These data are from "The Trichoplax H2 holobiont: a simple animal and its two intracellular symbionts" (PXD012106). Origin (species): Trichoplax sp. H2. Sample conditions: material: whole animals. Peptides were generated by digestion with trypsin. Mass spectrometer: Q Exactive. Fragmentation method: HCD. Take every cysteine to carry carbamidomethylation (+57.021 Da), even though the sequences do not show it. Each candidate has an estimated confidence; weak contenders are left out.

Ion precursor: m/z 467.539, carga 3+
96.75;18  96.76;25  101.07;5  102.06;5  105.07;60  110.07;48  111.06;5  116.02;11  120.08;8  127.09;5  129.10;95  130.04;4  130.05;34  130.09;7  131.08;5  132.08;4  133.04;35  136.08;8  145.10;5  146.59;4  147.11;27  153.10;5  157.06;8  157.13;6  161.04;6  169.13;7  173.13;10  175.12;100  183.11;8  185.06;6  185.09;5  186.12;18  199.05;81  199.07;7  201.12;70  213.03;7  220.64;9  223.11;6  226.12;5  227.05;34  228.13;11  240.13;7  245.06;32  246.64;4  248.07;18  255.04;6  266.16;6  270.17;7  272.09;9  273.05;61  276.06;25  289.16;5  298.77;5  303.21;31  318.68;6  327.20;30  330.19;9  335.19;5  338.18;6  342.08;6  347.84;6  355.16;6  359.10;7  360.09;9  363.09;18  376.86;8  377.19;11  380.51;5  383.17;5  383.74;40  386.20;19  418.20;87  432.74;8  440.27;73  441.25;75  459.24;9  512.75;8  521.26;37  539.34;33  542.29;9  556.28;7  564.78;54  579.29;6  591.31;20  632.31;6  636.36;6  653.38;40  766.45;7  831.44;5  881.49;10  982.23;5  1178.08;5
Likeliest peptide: unidentified
Observed mass: 1399.595 Da